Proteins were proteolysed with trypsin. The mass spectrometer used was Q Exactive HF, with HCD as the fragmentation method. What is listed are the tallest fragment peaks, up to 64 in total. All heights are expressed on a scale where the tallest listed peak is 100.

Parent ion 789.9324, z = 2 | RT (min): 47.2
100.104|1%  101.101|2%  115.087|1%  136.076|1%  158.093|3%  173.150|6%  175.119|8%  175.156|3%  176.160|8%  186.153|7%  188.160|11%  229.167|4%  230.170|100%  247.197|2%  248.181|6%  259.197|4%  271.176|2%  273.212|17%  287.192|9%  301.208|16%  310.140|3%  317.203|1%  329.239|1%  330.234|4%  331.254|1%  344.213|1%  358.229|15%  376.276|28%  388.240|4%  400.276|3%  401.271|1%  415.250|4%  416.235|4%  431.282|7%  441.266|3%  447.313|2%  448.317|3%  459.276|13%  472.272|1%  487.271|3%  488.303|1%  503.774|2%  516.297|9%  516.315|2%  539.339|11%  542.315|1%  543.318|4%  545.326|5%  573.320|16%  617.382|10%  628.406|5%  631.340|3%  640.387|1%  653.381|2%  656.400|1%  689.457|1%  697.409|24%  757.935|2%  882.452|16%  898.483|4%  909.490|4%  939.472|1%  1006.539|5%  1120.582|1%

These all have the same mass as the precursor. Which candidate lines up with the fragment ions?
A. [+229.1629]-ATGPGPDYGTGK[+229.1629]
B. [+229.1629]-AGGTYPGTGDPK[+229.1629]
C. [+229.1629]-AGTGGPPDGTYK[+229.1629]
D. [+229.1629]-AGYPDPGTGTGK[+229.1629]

Result: C, [+229.1629]-AGTGGPPDGTYK[+229.1629]. How many b and y ions match? 4 for A, 5 for B, 15 for C and 3 for D.

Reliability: 0.99
Peak assignments:
y1+: 376.276
y2+: 539.339
y3+: 640.387
y4+: 697.409
y6+: 909.490
y7+: 1006.539
y7++: 503.774
y9+: 1120.582
b1+: 301.208
b2+: 358.229
b3+: 459.276
b4+: 516.297
b5+: 573.320
b8+: 882.452
b9+: 939.472
b3-H2O+: 441.266
a1+: 273.212
a2+: 330.234
a3+: 431.282
a4+: 488.303
a5+: 545.326
internal-PPD: 310.140
Y immonium: 136.076
tag ion: 230.170